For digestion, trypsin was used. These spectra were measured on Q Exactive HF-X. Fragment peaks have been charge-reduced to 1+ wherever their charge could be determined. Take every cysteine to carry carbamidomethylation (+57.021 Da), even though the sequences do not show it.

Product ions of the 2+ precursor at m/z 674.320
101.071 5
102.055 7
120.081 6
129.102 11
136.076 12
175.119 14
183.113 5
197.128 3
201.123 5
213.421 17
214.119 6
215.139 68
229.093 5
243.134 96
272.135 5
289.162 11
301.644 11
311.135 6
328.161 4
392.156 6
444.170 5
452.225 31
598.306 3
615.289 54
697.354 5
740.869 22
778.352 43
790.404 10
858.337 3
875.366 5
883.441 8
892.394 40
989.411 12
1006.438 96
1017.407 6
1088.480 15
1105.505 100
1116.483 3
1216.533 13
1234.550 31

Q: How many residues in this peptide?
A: Residues: 10.

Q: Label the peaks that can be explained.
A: y1 (175.119); y2 (289.162); y3 (452.225); y4 (615.289); y5 (778.352); y6 (892.394); y7 (1006.438); y8 (1105.505); y9 (1234.550); b2 (243.134); y2-NH3 (272.135); y6-NH3 (875.366); y7-NH3 (989.411); y8-NH3 (1088.480); y9-H2O (1216.533); a2 (215.139); internal-VN (214.119); internal-NN (229.093); internal-VNN (328.161); internal-NNY (392.156); immonium E (102.055); immonium Y (136.076)

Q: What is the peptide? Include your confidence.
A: IEVNNYYYNR, 0.99

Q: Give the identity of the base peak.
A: m/z 1105.505 = y8; the last 8 residues (VNNYYYNR), charge 1+.

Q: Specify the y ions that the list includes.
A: y1, y2, y3, y4, y5, y6, y7, y8 and y9.

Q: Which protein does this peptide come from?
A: IZUMO1 receptor, JUNO L homeolog precursor (izumo1r.L, Q6GPF7), residues 64 to 73 (not unique: other genes encoding it, 2).

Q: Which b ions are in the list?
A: b2.